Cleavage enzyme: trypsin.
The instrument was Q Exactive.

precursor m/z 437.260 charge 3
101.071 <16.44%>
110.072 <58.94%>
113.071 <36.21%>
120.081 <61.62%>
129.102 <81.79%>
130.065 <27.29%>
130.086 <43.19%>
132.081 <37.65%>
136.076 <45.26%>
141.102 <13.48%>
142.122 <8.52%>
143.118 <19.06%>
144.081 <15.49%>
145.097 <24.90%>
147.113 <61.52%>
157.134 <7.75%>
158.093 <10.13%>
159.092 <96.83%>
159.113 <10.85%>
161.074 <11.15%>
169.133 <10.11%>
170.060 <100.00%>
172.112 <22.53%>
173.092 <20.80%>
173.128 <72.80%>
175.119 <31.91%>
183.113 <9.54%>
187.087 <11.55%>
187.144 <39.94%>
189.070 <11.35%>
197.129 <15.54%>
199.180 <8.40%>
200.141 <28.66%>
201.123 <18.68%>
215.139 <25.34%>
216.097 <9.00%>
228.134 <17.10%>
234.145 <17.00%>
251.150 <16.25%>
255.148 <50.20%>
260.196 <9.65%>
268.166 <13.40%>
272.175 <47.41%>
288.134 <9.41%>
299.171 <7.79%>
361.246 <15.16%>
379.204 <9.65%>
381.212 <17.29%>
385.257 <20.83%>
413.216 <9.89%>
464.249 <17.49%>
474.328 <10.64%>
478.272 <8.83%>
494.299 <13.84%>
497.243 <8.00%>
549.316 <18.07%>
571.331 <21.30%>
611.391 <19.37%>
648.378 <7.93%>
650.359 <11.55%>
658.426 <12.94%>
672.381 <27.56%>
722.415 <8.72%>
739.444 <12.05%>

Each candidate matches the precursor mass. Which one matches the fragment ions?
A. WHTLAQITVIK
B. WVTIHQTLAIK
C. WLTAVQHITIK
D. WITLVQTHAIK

C fits best.

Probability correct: 0.99
Peak assignments:
101.071,imm. Q
110.072,imm. H
129.102,y1-H2O
130.086,y1-NH3
147.113,y1
159.092,imm. W
260.196,y2
272.175,a2
299.171,int(AVQ)
361.246,y3
474.328,y4
571.331,b5
611.391,y5
722.415,y6-NH3
739.444,y6